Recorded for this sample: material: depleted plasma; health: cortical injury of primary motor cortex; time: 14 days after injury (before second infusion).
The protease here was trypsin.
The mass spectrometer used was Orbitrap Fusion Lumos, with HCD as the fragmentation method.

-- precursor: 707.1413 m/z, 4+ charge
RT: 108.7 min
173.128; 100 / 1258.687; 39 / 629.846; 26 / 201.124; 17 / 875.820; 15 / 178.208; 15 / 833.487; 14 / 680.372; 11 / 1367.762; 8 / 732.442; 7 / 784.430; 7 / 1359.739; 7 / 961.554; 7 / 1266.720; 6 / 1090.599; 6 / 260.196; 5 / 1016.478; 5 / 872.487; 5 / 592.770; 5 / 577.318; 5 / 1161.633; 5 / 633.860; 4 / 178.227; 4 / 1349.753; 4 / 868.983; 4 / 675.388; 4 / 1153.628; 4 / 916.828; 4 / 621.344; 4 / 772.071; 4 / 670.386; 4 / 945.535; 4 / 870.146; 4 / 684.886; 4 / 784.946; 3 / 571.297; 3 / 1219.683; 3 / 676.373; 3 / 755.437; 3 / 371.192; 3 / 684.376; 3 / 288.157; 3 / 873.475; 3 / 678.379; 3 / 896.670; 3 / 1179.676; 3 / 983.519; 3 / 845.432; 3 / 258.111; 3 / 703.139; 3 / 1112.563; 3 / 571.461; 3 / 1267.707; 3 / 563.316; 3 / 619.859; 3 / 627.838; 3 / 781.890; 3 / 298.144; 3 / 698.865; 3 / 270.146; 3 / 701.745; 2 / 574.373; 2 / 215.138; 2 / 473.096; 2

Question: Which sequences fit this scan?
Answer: SISTSLEHKVSALLTPAEQTGTWKLK
Match probability: 0.98
Next best: nothing close

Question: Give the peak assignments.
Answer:
- 260.20: y2
- 574.37: y4
- 732.44: y6
- 833.49: y7
- 961.55: y8
- 1090.60: y9
- 1161.63: y10
- 1258.69: y11
- 629.85: y11²⁺
- 1359.74: y12
- 680.37: y12²⁺
- 872.49: y16²⁺
- 875.82: y24³⁺
- 201.12: b2
- 288.16: b3
- 983.52: b9
- 784.43: b15²⁺
- 784.95: y14-NH3²⁺
- 270.15: b3-H2O
- 371.19: b4-H2O
- 173.13: a2
- 215.14: LT internal
- 258.11: EQ internal